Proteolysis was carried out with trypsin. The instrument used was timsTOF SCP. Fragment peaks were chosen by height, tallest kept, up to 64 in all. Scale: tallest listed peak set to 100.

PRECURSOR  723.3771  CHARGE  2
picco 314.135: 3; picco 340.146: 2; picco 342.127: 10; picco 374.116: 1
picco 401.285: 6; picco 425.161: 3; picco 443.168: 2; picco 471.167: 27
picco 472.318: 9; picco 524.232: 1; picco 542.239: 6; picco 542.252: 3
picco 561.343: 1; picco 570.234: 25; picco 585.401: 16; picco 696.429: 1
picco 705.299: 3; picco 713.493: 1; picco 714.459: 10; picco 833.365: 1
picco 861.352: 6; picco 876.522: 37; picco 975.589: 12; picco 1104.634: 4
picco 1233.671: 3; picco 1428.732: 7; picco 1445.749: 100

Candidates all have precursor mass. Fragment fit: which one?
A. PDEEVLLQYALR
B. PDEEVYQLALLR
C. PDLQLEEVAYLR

Candidate B. Ion matches (b and y): 7 for A, 11 for B and 1 for C.

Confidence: very strong, 99%
Ion assignments: [(314.135, "a3"), (342.127, "b3"), (374.116, "DEE internal"), (401.285, "y3"), (471.167, "b4"), (472.318, "y4"), (542.239, "a5"), (570.234, "b5"), (585.401, "y5"), (696.429, "y6-NH3"), (833.365, "a7"), (861.352, "b7"), (876.522, "y7"), (975.589, "y8"), (1104.634, "y9"), (1233.671, "y10"), (1445.749, "precursor")]